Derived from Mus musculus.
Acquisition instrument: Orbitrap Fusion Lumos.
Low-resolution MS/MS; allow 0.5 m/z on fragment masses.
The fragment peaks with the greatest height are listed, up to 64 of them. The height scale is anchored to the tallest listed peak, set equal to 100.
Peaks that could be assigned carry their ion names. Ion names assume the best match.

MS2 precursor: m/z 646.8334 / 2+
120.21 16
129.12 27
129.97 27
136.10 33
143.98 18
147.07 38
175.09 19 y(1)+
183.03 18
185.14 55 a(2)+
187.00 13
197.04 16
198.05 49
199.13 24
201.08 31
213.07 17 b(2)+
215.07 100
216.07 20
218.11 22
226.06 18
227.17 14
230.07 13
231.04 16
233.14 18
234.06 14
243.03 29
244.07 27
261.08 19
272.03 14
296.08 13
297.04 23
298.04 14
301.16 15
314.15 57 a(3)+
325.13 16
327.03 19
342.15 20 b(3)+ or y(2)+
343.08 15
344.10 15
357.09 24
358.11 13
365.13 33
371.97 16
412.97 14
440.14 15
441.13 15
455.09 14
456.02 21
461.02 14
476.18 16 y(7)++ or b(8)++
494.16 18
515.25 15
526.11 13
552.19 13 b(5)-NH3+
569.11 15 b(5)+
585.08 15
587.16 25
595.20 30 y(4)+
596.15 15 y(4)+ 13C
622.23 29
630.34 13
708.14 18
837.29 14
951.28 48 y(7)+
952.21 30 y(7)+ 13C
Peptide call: VLEAREPRS[+79.9663]R - 70%
Neutral mass: 1291.652 Da